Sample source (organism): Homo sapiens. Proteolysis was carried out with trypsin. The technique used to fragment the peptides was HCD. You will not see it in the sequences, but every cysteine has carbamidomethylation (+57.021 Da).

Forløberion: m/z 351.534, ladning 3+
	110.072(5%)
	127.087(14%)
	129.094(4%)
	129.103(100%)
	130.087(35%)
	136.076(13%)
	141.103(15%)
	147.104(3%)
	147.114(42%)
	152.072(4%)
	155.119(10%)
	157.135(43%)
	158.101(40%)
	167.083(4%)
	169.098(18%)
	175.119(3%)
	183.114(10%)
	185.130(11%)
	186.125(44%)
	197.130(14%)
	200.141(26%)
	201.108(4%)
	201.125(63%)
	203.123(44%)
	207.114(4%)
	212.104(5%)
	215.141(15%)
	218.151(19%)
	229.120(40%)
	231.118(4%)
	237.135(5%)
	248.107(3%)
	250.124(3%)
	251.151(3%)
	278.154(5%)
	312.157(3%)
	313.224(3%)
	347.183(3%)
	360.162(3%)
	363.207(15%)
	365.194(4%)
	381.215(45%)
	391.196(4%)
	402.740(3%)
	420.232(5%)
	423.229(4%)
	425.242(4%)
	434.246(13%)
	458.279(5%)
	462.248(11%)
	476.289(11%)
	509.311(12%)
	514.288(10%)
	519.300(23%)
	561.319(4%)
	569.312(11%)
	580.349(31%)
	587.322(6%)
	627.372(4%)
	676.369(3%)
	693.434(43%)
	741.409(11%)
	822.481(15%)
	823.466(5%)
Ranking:
  MVELAKYAK, 99%
Mods: none
Formula: C48H81N11O13S
Matched intensity: 55%
Backbone bonds with an ion: 7 of 8
Protein's organism: Homo sapiens
Peak assignments: y1 147.114; y2 218.151; y3 381.215; y4 509.311; y5 580.349; y6 693.434; y7 822.481; b2 231.118; b3 360.162; y1-H2O 129.103; y1-NH3 130.087; y2-H2O 200.141; y2-NH3 201.125; y3-H2O 363.207; y7-H2O++ 402.740; a2 203.123; int(LAK) 313.224; int(AKYA) 434.246; int(LAKY) 476.289; imm Y 136.076